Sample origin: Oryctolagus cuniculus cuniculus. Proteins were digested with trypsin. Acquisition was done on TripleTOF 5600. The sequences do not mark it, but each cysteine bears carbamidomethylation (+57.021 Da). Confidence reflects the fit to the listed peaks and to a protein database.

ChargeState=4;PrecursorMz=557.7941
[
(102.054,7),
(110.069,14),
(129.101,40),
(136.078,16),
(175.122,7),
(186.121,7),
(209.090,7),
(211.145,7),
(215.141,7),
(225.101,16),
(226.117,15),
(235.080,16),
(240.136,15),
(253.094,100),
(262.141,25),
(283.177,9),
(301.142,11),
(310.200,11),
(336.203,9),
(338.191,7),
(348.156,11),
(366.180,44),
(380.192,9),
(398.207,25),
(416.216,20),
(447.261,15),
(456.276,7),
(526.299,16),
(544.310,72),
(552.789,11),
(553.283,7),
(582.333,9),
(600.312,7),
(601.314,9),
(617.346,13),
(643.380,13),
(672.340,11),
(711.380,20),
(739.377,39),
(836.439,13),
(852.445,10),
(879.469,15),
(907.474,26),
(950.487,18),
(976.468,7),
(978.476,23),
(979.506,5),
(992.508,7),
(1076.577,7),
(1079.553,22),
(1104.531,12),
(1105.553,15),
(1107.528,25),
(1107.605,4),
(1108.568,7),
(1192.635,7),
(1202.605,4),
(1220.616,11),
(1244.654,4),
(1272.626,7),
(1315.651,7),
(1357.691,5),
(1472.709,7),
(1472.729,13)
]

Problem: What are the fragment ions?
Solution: 262.14 y2 +DK | 447.26 y4 +GK | 544.31 y5 +P | 643.38 y6 +V | 253.09 b2 +DH | 366.18 b3 +I | 240.14 b6^3+ +PVR | 1104.53 b9 +EQE | 1272.63 b11 +PA | 672.34 b12^2+ +A | 1472.71 b13 +E | 129.10 y1-H2O | 526.30 y5-H2O | 1107.61 y11-NH3 | 235.08 b2-H2O | 225.10 a2 | 283.18 internal PGK | 398.21 internal PGKD | 739.38 internal PVREQE | 102.05 immonium E | 110.07 immonium H

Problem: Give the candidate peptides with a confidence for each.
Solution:
1. DHIPVREQEPAAEIVPGKDK, 0.99

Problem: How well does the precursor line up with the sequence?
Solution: The theoretical value, m/z 557.7972, yields a relative error of -5.6 ppm.

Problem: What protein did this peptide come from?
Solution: Uncharacterized protein (U3KPB9), residues 312 to 331.

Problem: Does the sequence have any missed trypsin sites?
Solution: The number of missed sites is 2: after R6 and K18.

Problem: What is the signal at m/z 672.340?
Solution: m/z 672.340: b12^2+, the first 12 residues (DHIPVREQEPAA), charge 2+.